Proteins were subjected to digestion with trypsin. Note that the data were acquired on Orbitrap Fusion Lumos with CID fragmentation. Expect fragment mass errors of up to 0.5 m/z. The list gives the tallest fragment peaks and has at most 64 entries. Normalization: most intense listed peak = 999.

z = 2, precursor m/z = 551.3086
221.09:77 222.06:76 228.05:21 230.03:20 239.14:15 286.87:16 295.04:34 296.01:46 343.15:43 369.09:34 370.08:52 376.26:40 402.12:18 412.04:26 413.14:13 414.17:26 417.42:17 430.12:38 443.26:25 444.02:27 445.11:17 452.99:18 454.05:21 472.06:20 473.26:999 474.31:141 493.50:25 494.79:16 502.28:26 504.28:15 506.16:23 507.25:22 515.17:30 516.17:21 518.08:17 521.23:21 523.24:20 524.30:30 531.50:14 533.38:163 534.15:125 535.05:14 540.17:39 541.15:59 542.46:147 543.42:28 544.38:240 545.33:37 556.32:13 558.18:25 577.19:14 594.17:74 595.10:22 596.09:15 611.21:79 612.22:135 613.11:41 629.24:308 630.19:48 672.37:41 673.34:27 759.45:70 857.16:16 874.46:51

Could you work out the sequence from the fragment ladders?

Given a precursor m/z of 551.3086 and a charge of 2+, the neutral mass equals 1100.603 Da.

The y ladder begins at 19.018 (water plus a proton) and is read from the C-terminus:
y1 376.26: +357.24 = K(+229.16)
y2 473.26: +97.00 = P
y3 544.38: +71.12 = A
y4 672.37: +127.99 = Q
y5 759.45: +87.08 = S
y6 874.46: +115.01 = D
Step from the last y ion to MH+: 227.15 = possibly A + R, or L/I + N, or Q + V (order not shown)

b ladder, starting at 1.007 for a proton, read from the N-terminus:
b2 228.05: +227.04 = possibly A + R, or L/I + N, or Q + V (order not shown)
b3 343.15: +115.10 = D
b4 430.12: +86.97 = S
b5 558.18: +128.06 = Q
b6 629.24: +71.06 = A
From the final b ion to the full peptide (MH+, water subtracted): 454.36 = possibly K(+229.16) + P (order not shown)

These steps get as far as (227.04 Da)DSQAPK[+229.1629], leaving the gaps open.

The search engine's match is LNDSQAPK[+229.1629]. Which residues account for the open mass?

The gap of 227.04 is LN, calculated 227.127.
The peptide's calculated mass is 1100.603 Da.

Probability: 99%
Peaks accounted for:
473.26 → y2
629.24 → b6
544.38 → y3
542.46 → parent-H2O++
474.31 → y2 M+1
612.22 → b6-NH3
611.21 → b6-H2O
759.45 → y5
541.15 → b5-NH3
874.46 → y6
630.19 → b6 M+1
343.15 → b3
613.11 → b6-NH3 M+1
672.37 → y4
376.26 → y1
540.17 → b5-H2O
430.12 → b4
545.33 → y3 M+1
558.18 → b5
228.05 → b2